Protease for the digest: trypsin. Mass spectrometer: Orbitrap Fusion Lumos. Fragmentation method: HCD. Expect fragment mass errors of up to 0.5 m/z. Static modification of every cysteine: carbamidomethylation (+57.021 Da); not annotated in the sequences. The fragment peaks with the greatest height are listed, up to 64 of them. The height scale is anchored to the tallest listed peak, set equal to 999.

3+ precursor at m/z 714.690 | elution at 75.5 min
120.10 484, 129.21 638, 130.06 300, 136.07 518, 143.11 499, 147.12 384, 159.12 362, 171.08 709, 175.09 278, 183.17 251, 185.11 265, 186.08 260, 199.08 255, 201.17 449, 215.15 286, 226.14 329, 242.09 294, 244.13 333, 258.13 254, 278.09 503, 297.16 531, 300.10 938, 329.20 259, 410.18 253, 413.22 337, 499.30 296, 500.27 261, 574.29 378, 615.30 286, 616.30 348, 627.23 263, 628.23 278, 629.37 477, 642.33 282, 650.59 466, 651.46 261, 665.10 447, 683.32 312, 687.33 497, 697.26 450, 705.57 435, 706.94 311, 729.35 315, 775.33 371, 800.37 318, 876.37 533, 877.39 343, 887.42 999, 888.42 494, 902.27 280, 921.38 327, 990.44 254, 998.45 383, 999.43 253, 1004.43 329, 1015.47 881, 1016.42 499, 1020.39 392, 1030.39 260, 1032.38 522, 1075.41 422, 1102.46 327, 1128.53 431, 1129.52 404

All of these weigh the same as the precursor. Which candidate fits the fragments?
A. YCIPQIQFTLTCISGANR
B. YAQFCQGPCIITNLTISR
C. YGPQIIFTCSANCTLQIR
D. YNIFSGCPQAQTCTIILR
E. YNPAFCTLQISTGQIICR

D
Matched ions (b and y): 3 for A, 3 for B, 2 for C, 11 for D and 4 for E.

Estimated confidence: 99%
Interpreted peaks: 120.10 (imm(F)), 136.07 (imm(Y)), 175.09 (y1), 258.13 (y4++), 278.09 (b2), 615.30 (y5), 642.33 (y11-NH3++ or y11-H2O++), 650.59 (y11++), 775.33 (y6), 876.37 (y7), 877.39 (y7 iso1), 990.44 (y17++), 1004.43 (y8), 1075.41 (y9)